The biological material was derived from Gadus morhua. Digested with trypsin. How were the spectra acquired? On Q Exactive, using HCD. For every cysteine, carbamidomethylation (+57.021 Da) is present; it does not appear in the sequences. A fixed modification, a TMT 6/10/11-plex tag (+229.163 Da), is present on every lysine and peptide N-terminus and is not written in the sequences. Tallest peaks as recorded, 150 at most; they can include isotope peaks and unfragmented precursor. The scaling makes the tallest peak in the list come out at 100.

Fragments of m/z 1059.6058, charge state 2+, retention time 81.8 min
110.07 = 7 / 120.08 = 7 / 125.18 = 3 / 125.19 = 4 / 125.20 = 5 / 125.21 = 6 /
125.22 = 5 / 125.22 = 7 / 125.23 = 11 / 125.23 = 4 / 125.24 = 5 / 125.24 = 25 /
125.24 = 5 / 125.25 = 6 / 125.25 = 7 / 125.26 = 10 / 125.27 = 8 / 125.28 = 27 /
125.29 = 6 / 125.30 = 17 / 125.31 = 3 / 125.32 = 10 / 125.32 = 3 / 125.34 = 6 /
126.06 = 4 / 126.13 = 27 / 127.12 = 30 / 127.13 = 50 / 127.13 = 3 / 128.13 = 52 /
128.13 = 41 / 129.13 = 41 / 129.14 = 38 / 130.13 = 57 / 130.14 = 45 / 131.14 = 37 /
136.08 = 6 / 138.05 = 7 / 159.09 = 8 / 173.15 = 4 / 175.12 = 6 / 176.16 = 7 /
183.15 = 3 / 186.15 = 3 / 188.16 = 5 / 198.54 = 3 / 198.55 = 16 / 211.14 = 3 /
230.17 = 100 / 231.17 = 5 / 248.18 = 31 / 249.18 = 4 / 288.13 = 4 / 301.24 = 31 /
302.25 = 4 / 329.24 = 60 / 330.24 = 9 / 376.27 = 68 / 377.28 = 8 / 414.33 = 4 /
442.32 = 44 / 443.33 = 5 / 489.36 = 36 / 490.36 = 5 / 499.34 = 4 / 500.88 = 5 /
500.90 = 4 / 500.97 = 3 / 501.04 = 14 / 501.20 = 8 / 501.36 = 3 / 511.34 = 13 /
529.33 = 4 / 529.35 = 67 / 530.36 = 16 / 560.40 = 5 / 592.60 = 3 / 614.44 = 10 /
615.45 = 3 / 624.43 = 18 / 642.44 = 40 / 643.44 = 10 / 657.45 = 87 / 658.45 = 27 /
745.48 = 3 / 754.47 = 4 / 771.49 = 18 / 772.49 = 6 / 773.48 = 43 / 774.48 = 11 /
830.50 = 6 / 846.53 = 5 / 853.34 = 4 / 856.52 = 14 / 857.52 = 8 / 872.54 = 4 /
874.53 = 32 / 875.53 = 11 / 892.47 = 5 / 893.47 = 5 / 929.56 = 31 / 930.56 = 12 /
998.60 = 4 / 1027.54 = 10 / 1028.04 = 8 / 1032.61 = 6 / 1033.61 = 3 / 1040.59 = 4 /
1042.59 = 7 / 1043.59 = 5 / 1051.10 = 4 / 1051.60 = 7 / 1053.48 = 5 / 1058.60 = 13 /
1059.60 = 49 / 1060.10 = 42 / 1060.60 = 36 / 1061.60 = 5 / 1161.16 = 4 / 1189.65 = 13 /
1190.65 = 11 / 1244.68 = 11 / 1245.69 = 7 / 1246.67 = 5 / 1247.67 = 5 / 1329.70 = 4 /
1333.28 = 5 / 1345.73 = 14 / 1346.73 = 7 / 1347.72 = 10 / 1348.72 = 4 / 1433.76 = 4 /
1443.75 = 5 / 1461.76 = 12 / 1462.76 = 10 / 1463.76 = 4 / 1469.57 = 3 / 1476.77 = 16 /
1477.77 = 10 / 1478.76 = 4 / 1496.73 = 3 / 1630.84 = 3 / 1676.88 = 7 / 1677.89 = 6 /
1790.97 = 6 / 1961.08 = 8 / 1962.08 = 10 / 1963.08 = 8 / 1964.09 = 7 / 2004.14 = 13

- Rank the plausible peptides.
  VLSIMTWEGTNPALK, near certain, 99%

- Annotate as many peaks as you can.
  376.27  y1
489.36  y2
560.40  y3
657.45  y4
771.49  y5
872.54  y6
929.56  y7
1244.68  y9
1345.73  y10
1476.77  y11
1676.88  y13
329.24  b1
442.32  b2
529.35  b3
642.44  b4
773.48  b5
874.53  b6
1189.65  b8
1246.67  b9
1347.72  b10
1461.76  b11
754.47  y5-NH3
1040.59  y8-H2O
511.34  b3-H2O
624.43  b4-H2O
856.52  b6-H2O
1042.59  b7-H2O
1329.70  b10-H2O
1443.75  b11-H2O
301.24  a1
414.33  a2
501.36  a3
614.44  a4
745.48  a5
846.53  a6
1433.76  a11
1051.10  precursor-NH3^2
1059.60  precursor^2
288.13  TW internal
159.09  immonium W
230.17  tag ion
126.13  tag reporter
127.12  tag reporter
127.13  tag reporter
127.13  tag reporter
128.13  tag reporter
128.13  tag reporter
129.13  tag reporter
129.14  tag reporter
130.13  tag reporter
130.14  tag reporter
131.14  tag reporter
231.17  tag ion M+1
302.25  a1 M+1
330.24  b1 M+1
377.28  y1 M+1
443.33  b2 M+1
490.36  y2 M+1
530.36  b3 M+1
615.45  a4 M+1
643.44  b4 M+1
658.45  y4 M+1
772.49  y5 M+1
774.48  b5 M+1
857.52  b6-H2O M+1
875.53  b6 M+1
930.56  y7 M+1
1043.59  b7-H2O M+1
1051.60  precursor-NH3^2 M+1
1060.10  precursor^2 M+1
1060.60  precursor^2 M+2
1190.65  b8 M+1
1245.69  y9 M+1
1247.67  b9 M+1
1346.73  y10 M+1
1348.72  b10 M+1
1462.76  b11 M+1
1463.76  b11 M+2
1477.77  y11 M+1
1478.76  y11 M+2
1677.89  y13 M+1

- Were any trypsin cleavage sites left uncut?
  Count: 0.

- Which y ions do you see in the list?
  y1, y2, y3, y4, y5, y6, y7, y9, y10, y11 and y13.

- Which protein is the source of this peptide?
  N-acyl-aliphatic-L-amino acid amidohydrolase (acy1, A0A8C5C709), residues 112 to 126.

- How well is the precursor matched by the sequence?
  +0.5 ppm, based on a calculated m/z of 1059.6053.